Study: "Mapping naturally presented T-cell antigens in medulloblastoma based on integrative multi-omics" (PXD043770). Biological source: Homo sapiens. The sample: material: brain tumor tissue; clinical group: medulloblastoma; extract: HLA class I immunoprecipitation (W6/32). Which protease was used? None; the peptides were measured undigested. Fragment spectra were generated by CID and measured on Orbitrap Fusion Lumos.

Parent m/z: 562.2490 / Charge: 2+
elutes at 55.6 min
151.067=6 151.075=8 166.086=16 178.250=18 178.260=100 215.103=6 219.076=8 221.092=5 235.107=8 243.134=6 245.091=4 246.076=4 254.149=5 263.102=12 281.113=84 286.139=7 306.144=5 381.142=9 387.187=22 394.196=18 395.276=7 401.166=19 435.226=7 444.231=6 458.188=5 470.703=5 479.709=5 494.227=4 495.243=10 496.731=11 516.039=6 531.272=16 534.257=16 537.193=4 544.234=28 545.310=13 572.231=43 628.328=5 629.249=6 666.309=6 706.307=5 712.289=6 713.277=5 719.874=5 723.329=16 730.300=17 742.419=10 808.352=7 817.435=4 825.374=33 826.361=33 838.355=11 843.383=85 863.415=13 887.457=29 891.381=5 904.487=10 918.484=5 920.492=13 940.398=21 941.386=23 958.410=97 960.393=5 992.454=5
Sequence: VDADGNGTIDF
Assignment confidence: 0.99
Mass error: +0.5 ppm | Bond coverage: 9 of 10 | From protein: Calmodulin-1 (CALM1, P0DP23) | Taxon: Homo sapiens | Order not fixed by the main ion series: V1-D2
Peak labels: 166.086 -> y1 +F; 281.113 -> y2 +D; 394.196 -> y3 +I; 495.243 -> y4 +T; 666.309 -> y6 +NG; 723.329 -> y7 +G; 838.355 -> y8 +D; 215.103 -> b2 +VD; 286.139 -> b3 +A; 401.166 -> b4 +D; 458.188 -> b5 +G; 572.231 -> b6 +N; 629.249 -> b7 +G; 730.300 -> b8 +T; 843.383 -> b9 +I; 958.410 -> b10 +D; 263.102 -> y2-H2O; 534.257 -> y5-H2O; 706.307 -> y7-NH3; 891.381 -> y9-H2O; 712.289 -> b8-H2O; 713.277 -> b8-NH3; 825.374 -> b9-H2O; 826.361 -> b9-NH3; 940.398 -> b10-H2O; 941.386 -> b10-NH3; 544.234 -> a6; 387.187 -> GTID internal